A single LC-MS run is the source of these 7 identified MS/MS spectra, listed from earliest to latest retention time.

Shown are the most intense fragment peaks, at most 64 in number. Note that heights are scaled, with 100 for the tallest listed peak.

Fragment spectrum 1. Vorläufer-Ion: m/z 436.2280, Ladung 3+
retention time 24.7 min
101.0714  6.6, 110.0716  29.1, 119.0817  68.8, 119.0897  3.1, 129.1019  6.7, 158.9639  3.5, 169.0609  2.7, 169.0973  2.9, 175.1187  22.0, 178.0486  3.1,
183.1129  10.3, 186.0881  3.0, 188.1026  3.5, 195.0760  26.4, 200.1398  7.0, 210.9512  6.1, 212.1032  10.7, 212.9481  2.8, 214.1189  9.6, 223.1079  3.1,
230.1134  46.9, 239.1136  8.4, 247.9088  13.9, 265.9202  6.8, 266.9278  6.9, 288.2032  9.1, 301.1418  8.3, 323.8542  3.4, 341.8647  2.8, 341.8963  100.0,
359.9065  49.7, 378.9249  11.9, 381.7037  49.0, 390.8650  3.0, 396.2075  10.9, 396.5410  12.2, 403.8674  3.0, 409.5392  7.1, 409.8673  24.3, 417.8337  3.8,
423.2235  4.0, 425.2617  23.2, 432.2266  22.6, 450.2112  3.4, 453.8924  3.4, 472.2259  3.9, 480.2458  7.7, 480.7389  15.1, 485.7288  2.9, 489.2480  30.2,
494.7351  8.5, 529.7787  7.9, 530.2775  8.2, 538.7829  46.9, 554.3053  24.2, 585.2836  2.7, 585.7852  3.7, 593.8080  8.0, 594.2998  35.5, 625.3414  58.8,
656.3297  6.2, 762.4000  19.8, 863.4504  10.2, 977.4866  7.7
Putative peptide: TQVNTHAEHLR via the M+1 peak
Assignment confidence: very strong, 99%
Formula: C54H88N20O18
Cleavages seen: 9 of 10
From protein: Apolipoprotein A-IV (APOA4, M3W955)
Neutral mass: 1305.662 Da (M+1 peak)
Marked peaks:
- 101.0714: imm Q
- 110.0716: imm H
- 175.1187: y1
- 212.1032: b2-H2O
- 214.1189: int(VN)
- 230.1134: b2
- 239.1136: int(TH)
- 288.2032: y2
- 381.7037: y6++
- 423.2235: y7-H2O++
- 425.2617: y3
- 432.2266: y7++
- 480.2458: y8-H2O++
- 480.7389: y8-NH3++
- 489.2480: y8++
- 529.7787: y9-H2O++
- 530.2775: y9-H2O++ iso1
- 538.7829: y9++
- 554.3053: y4
- 593.8080: y10-H2O++
- 594.2998: y10-NH3++
- 625.3414: y5
- 762.4000: y6
- 863.4504: y7
- 977.4866: y8

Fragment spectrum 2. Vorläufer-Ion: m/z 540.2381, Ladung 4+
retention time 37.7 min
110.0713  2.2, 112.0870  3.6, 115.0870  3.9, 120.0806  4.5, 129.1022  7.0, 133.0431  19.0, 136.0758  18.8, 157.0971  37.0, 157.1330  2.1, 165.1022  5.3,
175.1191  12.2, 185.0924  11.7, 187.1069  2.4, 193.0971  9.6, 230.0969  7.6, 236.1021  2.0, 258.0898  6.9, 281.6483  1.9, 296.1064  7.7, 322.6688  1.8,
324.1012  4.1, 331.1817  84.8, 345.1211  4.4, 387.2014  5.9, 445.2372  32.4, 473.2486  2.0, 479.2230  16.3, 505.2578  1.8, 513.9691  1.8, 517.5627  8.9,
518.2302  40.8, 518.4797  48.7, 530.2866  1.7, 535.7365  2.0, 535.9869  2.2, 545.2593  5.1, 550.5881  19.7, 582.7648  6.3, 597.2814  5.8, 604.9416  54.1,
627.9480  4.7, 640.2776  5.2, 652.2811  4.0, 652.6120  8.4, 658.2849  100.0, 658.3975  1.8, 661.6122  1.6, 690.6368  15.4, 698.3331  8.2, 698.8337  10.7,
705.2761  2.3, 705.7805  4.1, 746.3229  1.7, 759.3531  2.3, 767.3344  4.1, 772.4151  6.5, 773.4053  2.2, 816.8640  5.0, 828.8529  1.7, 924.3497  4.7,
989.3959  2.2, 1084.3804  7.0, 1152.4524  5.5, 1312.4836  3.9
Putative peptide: SPC[+57.0215]YVDRDC[+57.0215]DLDVAC[+57.0215]RR via the M+1 peak
Assignment confidence: very strong, 99%
Formula: C85H137N29O31S3
Cleavages seen: 12 of 16
From protein: Aldehyde dehydrogenase (ALDH3A2, A0ABI7XY13)
Neutral mass: 2156.923 Da (M+1 peak)
Marked peaks:
- 112.0870: imm R-NH3
- 133.0431: imm C(cam)
- 136.0758: imm Y
- 157.0971: a2
- 175.1191: y1
- 185.0924: b2
- 230.0969: int(PC[+57.0215]-CO)
- 258.0898: int(PC[+57.0215])
- 281.6483: y4++
- 296.1064: int(C[+57.0215]Y-CO)
- 322.6688: y5-NH3++
- 324.1012: int(C[+57.0215]Y)
- 331.1817: y5++
- 345.1211: b3
- 445.2372: y7++
- 479.2230: y11+++
- 517.5627: y12+++
- 518.2302: y16++++
- 518.4797: y16++++ iso1
- 545.2593: y4-NH3
- 550.5881: y13+++
- 582.7648: y9++
- 604.9416: y14+++
- 640.2776: y10++
- 658.2849: y15+++
- 661.6122: b16+++
- 690.6368: y16+++
- 759.3531: y6-NH3
- 767.3344: y12-NH3++
- 816.8640: y13-NH3++

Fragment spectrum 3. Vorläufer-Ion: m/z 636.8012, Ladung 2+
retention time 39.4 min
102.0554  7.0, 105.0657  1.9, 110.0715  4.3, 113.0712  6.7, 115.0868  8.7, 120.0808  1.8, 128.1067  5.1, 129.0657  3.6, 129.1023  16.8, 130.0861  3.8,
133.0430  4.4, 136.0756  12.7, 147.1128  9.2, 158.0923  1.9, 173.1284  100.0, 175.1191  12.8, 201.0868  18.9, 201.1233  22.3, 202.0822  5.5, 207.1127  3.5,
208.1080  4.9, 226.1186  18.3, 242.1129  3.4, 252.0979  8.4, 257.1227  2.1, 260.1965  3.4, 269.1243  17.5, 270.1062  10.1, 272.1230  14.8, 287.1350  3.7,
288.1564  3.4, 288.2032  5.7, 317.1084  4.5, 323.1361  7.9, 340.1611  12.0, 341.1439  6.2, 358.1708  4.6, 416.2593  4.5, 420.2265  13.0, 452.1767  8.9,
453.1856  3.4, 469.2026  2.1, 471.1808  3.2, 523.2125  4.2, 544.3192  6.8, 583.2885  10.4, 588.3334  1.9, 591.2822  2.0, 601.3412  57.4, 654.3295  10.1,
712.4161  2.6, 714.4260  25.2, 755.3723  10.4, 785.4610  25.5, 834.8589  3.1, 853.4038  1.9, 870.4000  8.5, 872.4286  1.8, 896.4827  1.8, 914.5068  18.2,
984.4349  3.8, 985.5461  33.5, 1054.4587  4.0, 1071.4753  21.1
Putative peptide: SISNDTAYC[+57.0215]IK via the M+1 peak
Assignment confidence: very strong, 99%
Formula: C53H86N14O20S
Cleavages seen: 9 of 10
From protein: Endoribonuclease LACTB2 (LACTB2, A0ABI7W6X0)
Neutral mass: 1271.588 Da (M+1 peak)
Marked peaks:
- 129.1023: y1-H2O
- 130.0861: y1-NH3
- 133.0430: imm C(cam)
- 136.0756: imm Y
- 147.1128: y1
- 173.1284: a2
- 201.1233: b2
- 260.1965: y2
- 288.1564: b3
- 317.1084: int(SND)
- 420.2265: y3
- 583.2885: y4
- 654.3295: y5
- 755.3723: y6
- 870.4000: y7
- 984.4349: y8
- 1054.4587: y9-NH3
- 1071.4753: y9

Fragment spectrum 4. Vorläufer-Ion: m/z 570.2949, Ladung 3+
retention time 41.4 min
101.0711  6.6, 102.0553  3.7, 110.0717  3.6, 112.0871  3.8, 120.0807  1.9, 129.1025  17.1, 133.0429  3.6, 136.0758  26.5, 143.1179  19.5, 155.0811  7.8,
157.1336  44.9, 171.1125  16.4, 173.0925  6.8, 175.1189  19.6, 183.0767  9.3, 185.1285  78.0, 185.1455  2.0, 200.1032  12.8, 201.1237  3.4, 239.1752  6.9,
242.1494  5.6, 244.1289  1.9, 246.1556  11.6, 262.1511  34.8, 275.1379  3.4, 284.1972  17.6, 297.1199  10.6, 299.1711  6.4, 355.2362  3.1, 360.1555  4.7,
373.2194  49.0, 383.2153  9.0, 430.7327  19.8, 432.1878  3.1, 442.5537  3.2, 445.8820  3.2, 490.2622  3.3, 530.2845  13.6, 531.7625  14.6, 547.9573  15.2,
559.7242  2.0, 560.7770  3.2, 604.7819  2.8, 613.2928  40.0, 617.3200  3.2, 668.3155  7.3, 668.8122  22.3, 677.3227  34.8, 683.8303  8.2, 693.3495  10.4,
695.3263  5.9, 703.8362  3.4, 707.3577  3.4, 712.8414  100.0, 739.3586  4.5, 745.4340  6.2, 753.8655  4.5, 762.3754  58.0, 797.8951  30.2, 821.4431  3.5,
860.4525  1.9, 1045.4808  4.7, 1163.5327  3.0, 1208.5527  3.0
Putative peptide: IAVAQYSDDVRVESR via the M+1 peak
Assignment confidence: very strong, 99%
Formula: C72H118N22O26
Cleavages seen: 11 of 14
From protein: Collagen type VI alpha 3 chain (COL6A3, A0ABI7X184)
Neutral mass: 1707.863 Da (M+1 peak)
Marked peaks:
- 101.0711: imm Q
- 102.0553: imm E
- 112.0871: imm R-NH3
- 136.0758: imm Y
- 143.1179: int(AV-CO)
- 157.1336: a2
- 171.1125: int(AV)
- 175.1189: y1
- 185.1285: b2
- 200.1032: int(AQ)
- 242.1494: int(AVA)
- 262.1511: y2
- 284.1972: b3
- 299.1711: int(VAQ)
- 355.2362: b4
- 373.2194: y6++
- 430.7327: y7++
- 490.2622: y4
- 531.7625: y9++
- 604.7819: y10-NH3++
- 613.2928: y10++
- 668.3155: y11-H2O++
- 668.8122: y11-NH3++
- 677.3227: y11++
- 703.8362: y12-H2O++
- 712.8414: y12++
- 745.4340: y6
- 753.8655: y13-NH3++
- 762.3754: y13++
- 797.8951: y14++
- 860.4525: y7
- 1045.4808: b10-NH3
- 1208.5527: y10-NH3

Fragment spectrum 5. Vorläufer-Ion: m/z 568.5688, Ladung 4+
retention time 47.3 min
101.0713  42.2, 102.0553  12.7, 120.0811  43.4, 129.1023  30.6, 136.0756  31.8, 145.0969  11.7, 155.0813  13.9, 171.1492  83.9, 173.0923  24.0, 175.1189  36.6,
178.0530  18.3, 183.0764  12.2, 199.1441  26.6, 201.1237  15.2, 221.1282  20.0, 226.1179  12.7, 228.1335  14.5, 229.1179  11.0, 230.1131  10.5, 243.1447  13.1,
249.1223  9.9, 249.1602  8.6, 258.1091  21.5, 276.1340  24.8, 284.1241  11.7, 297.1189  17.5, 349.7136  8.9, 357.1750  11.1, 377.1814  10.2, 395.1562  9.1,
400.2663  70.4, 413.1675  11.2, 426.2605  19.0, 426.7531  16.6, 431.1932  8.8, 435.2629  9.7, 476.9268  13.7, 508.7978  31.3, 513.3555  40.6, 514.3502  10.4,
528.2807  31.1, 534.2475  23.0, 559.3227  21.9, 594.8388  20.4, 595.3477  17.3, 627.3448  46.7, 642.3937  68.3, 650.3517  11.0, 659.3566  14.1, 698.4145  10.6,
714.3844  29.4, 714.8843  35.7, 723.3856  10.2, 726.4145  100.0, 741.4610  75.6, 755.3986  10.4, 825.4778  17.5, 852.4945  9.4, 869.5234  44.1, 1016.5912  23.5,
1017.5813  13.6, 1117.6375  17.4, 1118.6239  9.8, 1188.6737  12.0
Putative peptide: VVNKADVVQEATFQVELPKR via the M+1 peak
Assignment confidence: very strong, 99%
Formula: C101H168N28O31
Cleavages seen: 14 of 19
From protein: Inter-alpha-trypsin inhibitor heavy chain 4 (ITIH4, A0ABI7XZM6)
Neutral mass: 2270.246 Da (M+1 peak)
Marked peaks:
- 101.0713: imm Q
- 102.0553: imm E
- 120.0811: imm F
- 145.0969: int(AT-CO)
- 155.0813: int(AT-H2O)
- 171.1492: a2
- 173.0923: int(AT)
- 175.1189: y1
- 199.1441: b2
- 201.1237: int(VE-CO)
- 221.1282: int(TF-CO)
- 228.1335: int(VQ)
- 229.1179: int(VE)
- 230.1131: int(QE-CO)
- 243.1447: int(NK)
- 249.1223: int(TF)
- 258.1091: int(QE)
- 276.1340: int(FQ)
- 357.1750: int(VQE)
- 377.1814: int(TFQ)
- 400.2663: y3
- 426.2605: y7-H2O++
- 426.7531: y7-NH3++
- 435.2629: y7++
- 508.7978: y8++
- 513.3555: y4
- 559.3227: y9++
- 594.8388: y10++
- 627.3448: b6
- 642.3937: y5
- 650.3517: y11-H2O++
- 659.3566: y11++
- 698.4145: a7
- 714.3844: y12-H2O++
- 714.8843: y12-NH3++
- 723.3856: y12++
- 726.4145: b7
- 741.4610: y6
- 825.4778: b8
- 852.4945: y7-NH3
- 869.5234: y7
- 1016.5912: y8
- 1117.6375: y9
- 1188.6737: y10

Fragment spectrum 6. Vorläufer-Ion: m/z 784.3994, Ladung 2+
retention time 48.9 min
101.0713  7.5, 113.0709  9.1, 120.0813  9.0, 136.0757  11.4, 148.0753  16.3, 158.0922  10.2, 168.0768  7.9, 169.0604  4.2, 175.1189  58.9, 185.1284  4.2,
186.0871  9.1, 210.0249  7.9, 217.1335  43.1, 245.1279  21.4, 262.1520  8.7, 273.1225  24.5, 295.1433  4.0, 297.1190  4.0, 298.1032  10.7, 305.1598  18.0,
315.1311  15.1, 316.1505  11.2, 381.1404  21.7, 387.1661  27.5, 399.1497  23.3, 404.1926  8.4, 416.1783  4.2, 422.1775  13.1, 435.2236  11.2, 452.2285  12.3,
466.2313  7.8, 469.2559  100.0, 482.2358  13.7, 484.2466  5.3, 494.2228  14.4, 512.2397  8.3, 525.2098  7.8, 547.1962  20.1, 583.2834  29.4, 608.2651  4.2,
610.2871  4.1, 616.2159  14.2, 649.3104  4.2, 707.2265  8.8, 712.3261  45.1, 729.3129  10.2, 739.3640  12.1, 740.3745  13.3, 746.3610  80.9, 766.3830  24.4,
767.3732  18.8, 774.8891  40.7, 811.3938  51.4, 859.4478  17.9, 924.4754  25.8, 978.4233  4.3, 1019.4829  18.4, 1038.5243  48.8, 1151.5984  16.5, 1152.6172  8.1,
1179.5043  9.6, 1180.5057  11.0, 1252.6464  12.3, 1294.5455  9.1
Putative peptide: QGETLNLVETGYSR via the M+1 peak
Assignment confidence: strong, 90%
Formula: C66H107N19O25
Cleavages seen: 11 of 13
From protein: Extracellular matrix protein 1 (ECM1, A0ABI7ZTE5)
Neutral mass: 1566.784 Da (M+1 peak)
Marked peaks:
- 101.0713: a1
- 136.0757: imm Y
- 158.0922: a2
- 168.0768: b2-H2O
- 169.0604: b2-NH3
- 175.1189: y1
- 186.0871: b2
- 245.1279: y2-NH3
- 262.1520: y2
- 297.1190: b3-H2O
- 298.1032: b3-NH3
- 315.1311: b3
- 399.1497: b4-NH3
- 416.1783: b4
- 482.2358: y4
- 512.2397: b5-NH3
- 583.2834: y5
- 712.3261: y6
- 739.3640: b7-NH3
- 774.8891: parent-H2O++
- 811.3938: y7
- 924.4754: y8
- 1038.5243: y9
- 1151.5984: y10
- 1252.6464: y11

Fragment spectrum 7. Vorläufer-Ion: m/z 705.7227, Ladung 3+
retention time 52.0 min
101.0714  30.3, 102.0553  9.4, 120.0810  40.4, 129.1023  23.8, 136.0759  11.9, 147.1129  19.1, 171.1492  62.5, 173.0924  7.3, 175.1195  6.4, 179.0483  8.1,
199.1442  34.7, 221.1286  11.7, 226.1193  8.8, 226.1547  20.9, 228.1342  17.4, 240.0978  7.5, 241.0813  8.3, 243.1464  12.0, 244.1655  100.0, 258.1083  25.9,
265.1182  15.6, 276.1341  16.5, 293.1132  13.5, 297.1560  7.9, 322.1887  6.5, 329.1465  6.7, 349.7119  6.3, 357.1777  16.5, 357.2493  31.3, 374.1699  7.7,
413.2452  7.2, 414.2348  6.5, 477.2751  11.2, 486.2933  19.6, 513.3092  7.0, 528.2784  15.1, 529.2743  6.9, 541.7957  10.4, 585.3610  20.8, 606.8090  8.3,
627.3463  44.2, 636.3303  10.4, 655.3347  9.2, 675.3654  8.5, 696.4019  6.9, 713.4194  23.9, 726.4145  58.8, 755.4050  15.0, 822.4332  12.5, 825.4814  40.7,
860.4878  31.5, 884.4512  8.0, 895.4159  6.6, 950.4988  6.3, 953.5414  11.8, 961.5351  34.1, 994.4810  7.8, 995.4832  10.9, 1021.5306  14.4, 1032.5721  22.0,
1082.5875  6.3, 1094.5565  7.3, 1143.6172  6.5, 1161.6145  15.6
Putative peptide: VVNKADVVQEATFQVELPK via the M+1 peak
Assignment confidence: very strong, 99%
Formula: C95H156N24O30
Cleavages seen: 14 of 18
From protein: Inter-alpha-trypsin inhibitor heavy chain 4 (ITIH4, A0ABI7XZM6)
Neutral mass: 2114.146 Da (M+1 peak)
Marked peaks:
- 101.0714: imm Q
- 102.0553: imm E
- 120.0810: imm F
- 129.1023: y1-H2O
- 147.1129: y1
- 171.1492: a2
- 173.0924: int(AT)
- 199.1442: b2
- 226.1547: y2-H2O
- 228.1342: int(VQ)
- 240.0978: int(QE-H2O)
- 243.1464: int(NK)
- 244.1655: y2
- 258.1083: int(QE)
- 276.1341: int(FQ)
- 329.1465: int(QEA)
- 357.1777: int(VQE)
- 357.2493: y3
- 413.2452: b8++
- 414.2348: int(KADV)
- 477.2751: b9++
- 486.2933: y4
- 541.7957: b10++
- 585.3610: y5
- 627.3463: b6
- 636.3303: y11-H2O++
- 713.4194: y6
- 726.4145: b7
- 825.4814: b8
- 860.4878: y7
- 953.5414: b9
- 961.5351: y8
- 1032.5721: y9
- 1082.5875: b10
- 1161.6145: y10

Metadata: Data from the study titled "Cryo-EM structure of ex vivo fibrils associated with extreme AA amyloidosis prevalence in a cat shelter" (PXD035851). This sample is of Felis catus origin. Kidney amyloid fibrils extracted by collagenase digestion, Tris-EDTA homogenisation and water extraction; urea/DTT solubilised, alkylated, trypsin digested, C18 cleanup; nanoLC C18 70 min gradient, Q Exactive positive mode, top-10 HCD DDA. Experimental condition: strain: domestic short hair; material: kidney; health: AA amyloidosis with renal failure; setting: animal shelter. Digested with trypsin. MS/MS on Q Exactive, fragmentation by HCD.